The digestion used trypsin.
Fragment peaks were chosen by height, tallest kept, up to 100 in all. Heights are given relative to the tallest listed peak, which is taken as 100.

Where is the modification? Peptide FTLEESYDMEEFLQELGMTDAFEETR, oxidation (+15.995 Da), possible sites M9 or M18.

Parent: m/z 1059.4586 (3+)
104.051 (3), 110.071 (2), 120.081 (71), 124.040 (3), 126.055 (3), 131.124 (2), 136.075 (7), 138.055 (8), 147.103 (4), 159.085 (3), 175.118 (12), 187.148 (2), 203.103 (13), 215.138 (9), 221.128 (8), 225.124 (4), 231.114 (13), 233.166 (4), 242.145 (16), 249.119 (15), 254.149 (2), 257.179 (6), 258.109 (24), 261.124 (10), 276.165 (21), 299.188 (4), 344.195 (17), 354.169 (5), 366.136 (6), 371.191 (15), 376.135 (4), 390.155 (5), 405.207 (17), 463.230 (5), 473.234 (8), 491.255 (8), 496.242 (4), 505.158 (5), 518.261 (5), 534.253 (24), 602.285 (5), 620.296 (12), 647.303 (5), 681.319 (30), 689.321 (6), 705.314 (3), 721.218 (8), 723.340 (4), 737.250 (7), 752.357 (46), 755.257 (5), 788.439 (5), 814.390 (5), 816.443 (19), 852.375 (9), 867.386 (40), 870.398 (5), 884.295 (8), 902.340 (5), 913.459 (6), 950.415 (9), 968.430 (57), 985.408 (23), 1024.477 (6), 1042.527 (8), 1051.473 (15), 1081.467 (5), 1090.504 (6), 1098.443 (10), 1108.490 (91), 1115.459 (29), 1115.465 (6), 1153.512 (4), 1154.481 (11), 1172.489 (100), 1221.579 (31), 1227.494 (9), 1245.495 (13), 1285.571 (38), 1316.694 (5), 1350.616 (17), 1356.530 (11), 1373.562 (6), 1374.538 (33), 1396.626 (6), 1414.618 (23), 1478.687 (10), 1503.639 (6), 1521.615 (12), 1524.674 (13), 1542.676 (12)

The modification sits at M18, so the peptide is FTLEESYDMEEFLQELGM[+15.9949]TDAFEETR. y10 at 1172.489, y11 at 1285.571 and b11 at 1374.538 can be explained by M18 but not by M9.

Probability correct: 0.99
Fragment ions:
  104.051 imm. M
  120.081 imm. F
  136.075 imm. Y
  175.118 y1
  215.138 internal TL
  221.128 a2
  231.114 b2-18
  249.119 b2
  258.109 internal QE
  276.165 y2
  344.195 b3-18
  371.191 internal LQE
  405.207 y3
  473.234 b4-18
  491.255 b4
  505.158 internal DMEE
  518.261 internal EFLQ
  534.253 y4
  602.285 b5-18
  620.296 b5
  681.319 y5
  689.321 b6-18
  752.357 y6
  852.375 b7-18
  867.386 y7
  870.398 b7
  950.415 y8-18
  968.430 y8
  985.408 b8
  1051.473 y9-64
  1098.443 b9-18
  1108.490 y10-64
  1115.465 y9
  1154.481 y10-18
  1172.489 y10
  1221.579 y11-64
  1227.494 b10-18
  1245.495 b10
  1285.571 y11
  1350.616 y12-64
  1356.530 b11-18
  1374.538 b11
  1396.626 y12-18
  1414.618 y12
  1521.615 b12
  1524.674 y13-18
  1542.676 y13